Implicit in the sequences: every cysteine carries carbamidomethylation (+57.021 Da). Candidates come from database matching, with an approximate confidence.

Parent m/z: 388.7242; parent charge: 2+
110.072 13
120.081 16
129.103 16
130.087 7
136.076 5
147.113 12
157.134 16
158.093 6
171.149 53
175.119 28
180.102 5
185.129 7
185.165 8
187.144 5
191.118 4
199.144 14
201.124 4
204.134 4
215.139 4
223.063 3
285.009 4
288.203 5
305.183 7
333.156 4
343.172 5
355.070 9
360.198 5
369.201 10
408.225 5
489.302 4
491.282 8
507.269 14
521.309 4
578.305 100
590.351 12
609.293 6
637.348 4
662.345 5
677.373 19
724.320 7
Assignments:
ion	m/z
y1 +R	175.12
y3 +NA	360.20
y4 +F	507.27
y5 +A	578.31
y6 +V	677.37
b2 +VV	199.14
y1-NH3	158.09
y3-NH3	343.17
a2	171.15
int. AFN	333.16
immonium F	120.08
Rank 1: VVAFNAR (near certain)
Mods: none | Chemical formula: C35H57N11O9 | Monoisotopic mass: 775.4341 Da | Error: -0.3 ppm | Bond coverage: 5 of 6 | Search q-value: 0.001 | From protein: Dynein heavy chain, putative (Tb11.02.0760, Q386I6) | Position in protein: 2572-2578 | Protein's organism: Trypanosoma brucei | Measured neutral mass: 775.434 Da

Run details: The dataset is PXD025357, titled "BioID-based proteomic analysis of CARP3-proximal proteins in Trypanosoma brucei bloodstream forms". organism=Trypanosoma brucei. Sample details: material: cells; time: bloodstream form. The protease here was trypsin. Spectrometer: Q Exactive. Multiply charged fragments may be listed at their singly charged m/z, since the data were charge-deconvoluted.